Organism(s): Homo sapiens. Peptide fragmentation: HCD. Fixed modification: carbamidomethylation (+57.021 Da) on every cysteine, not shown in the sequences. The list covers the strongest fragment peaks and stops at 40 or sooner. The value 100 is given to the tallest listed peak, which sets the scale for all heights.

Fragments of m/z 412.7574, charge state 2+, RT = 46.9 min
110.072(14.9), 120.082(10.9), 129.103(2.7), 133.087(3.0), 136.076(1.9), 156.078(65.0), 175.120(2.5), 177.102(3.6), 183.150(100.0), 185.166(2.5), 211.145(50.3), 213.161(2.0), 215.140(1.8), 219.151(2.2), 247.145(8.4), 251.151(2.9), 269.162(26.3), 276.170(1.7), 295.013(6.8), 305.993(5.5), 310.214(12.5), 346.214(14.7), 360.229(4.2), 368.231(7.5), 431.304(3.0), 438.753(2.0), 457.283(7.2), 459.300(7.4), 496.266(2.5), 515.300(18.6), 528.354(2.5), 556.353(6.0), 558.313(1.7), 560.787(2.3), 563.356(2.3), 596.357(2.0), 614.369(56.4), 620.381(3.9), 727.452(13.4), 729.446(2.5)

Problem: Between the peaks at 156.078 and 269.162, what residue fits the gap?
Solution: Gap: 113.084 | Match: leucine or isoleucine (L/I) | Residue mass: 113.084

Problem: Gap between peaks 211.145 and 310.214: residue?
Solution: Difference 99.069, in line with valine (V) (residue mass 99.068).

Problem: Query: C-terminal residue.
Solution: Histidine (H).

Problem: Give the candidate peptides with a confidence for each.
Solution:
- PIVFVLH - 99%

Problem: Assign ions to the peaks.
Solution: 110.072 is immonium H, 120.082 is immonium F, 156.078 is y1, 183.150 is a2, 185.166 is int IV-CO, 211.145 is b2, 213.161 is int IV, 219.151 is int VF-CO, 247.145 is int VF, 251.151 is y2-H2O, 269.162 is y2, 310.214 is b3, 346.214 is int VFV, 360.229 is int IVF, 368.231 is y3, 457.283 is b4, 459.300 is int IVFV, 515.300 is y4, 528.354 is a5, 556.353 is b5, 614.369 is y5, 727.452 is y6

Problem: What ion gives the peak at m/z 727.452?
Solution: That's y6 at m/z 727.452, in other words the last 6 residues (IVFVLH), charge 1+.

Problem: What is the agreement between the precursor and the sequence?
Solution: The expected m/z is 412.7551, making the error +5.6 ppm.

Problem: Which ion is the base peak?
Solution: The peak at m/z 183.150 comes from a2, that is, the first 2 residues (PI), charge 1+, minus CO.

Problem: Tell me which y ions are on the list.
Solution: y1, y2, y3, y4, y5 and y6.